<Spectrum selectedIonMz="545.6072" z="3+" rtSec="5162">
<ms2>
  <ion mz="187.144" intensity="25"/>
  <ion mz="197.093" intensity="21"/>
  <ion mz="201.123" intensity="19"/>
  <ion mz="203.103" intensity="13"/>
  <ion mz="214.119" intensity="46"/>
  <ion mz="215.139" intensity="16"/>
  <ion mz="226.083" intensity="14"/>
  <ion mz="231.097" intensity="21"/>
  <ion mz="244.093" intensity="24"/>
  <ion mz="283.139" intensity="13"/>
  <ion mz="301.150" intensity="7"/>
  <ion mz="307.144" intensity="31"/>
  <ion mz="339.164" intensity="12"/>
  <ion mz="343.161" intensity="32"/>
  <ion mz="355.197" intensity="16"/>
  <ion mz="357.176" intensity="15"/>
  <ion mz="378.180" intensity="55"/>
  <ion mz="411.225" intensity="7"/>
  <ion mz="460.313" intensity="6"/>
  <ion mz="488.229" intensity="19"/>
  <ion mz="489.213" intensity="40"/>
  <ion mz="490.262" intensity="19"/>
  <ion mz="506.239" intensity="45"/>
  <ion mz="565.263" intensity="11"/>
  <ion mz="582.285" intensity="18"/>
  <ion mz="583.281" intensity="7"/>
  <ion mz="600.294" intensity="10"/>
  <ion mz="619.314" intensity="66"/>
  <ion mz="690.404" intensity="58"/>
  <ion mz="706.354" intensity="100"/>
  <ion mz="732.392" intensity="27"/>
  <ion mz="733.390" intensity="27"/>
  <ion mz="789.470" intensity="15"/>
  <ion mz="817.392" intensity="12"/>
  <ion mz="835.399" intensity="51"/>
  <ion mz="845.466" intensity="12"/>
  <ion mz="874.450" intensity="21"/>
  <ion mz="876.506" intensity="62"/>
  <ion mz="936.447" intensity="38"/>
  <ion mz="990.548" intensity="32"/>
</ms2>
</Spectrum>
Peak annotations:
307.144: y_2
378.180: y_3
506.239: y_4
706.354: y_6
835.399: y_7
936.447: y_8
214.119: b_2
343.161: b_3
600.294: b_6
488.229: y_4-H2O
489.213: y_4-NH3
817.392: y_7-H2O
197.093: b_2-NH3
582.285: b_6-H2O
201.123: VT internal
203.103: TE-CO internal
231.097: TE internal
244.093: NQ[Deamidated] internal
357.176: NQ[Deamidated]I internal
Putative peptide: VNQ[Deamidated]IGSVTESIQAC[Carbamidomethyl]K, probability 0.95
Theoretical neutral mass: 1633.7981 Da; Precursor mass error: +1.0 ppm; Cleavages seen: 9 of 14; Neutral mass: 1633.800 Da

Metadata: Species of origin: Homo sapiens. Recorded for this sample: run type: fraction series; material: cell lysate tryptic digest; method: 2D SCX-RP UHPLC-MS/MS, long gradients; fraction: SCX 10 mM salt step. The digesting enzyme was trypsin. Method used for fragmentation: HCD.